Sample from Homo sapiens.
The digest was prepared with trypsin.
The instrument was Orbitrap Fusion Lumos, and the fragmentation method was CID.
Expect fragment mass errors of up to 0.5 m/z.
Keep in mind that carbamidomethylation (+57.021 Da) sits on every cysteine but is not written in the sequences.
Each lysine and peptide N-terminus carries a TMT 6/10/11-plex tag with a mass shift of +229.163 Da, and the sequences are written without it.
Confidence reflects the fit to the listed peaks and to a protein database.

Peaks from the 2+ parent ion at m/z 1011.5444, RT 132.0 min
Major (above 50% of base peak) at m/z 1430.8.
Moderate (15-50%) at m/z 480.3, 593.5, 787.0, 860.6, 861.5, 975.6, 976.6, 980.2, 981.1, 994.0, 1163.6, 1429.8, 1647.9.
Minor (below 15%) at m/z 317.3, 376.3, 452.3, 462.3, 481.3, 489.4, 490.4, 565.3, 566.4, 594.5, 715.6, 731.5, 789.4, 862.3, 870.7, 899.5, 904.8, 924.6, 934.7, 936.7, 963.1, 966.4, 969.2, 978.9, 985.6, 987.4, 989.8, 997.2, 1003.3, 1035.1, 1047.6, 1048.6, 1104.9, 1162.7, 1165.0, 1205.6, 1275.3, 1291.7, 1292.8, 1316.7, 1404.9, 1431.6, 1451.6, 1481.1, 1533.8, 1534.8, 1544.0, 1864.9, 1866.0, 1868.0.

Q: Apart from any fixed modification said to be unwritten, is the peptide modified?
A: None.

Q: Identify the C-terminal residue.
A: Lysine, K.

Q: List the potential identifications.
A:
  SYLPQNDDELELK (99%)

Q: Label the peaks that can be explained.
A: b1 317.3, y1 376.3, a2 452.3, b2-H2O 462.3, b2 480.3, b2 isotope 481.3, y2 489.4, a3 565.3, b3 593.5, b3 isotope 594.5, y10²⁺ 715.6, y4 731.5, y5 860.6, y5 isotope 861.5, y6 975.6, b7 1047.6, b7 isotope 1048.6, b8 1162.7, b9 1291.7, b9 isotope 1292.8, b10 1404.9, y10 1429.8, b11 1533.8

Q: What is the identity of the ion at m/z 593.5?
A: Ion: b3. m/z: 593.5. Corresponds to the first 3 residues (SYL), charge 1+.

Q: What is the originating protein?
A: SH3 domain-containing kinase-binding protein 1 (SH3KBP1, Q96B97), residues 108 to 120.